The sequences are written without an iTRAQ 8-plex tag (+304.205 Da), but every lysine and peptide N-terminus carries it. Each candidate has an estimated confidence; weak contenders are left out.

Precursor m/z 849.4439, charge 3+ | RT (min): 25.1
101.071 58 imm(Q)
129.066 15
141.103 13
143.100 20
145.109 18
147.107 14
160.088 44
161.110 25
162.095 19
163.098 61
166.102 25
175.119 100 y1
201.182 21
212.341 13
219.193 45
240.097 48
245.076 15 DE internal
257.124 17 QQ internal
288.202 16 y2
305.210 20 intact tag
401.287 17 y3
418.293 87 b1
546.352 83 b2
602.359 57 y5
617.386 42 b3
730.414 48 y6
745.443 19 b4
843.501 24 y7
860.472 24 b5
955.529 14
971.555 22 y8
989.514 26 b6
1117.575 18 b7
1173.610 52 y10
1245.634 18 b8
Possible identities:
1. LQAQDEQQQSDQLQSNILR | near certain
Modifications: only the fixed ones
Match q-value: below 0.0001
From protein: Palmdelphin-like (A0A3Q1F033)
Protein positions: 67-85
Protein's organism: Acanthochromis polyacanthus
Precursor neutral mass: 2545.310 Da
Order taken from the database: S10-D11, S15-N16

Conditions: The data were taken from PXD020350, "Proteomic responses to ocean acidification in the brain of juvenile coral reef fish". Species of origin: Acanthochromis polyacanthus. enzyme=trypsin. Recorded on Q Exactive HF.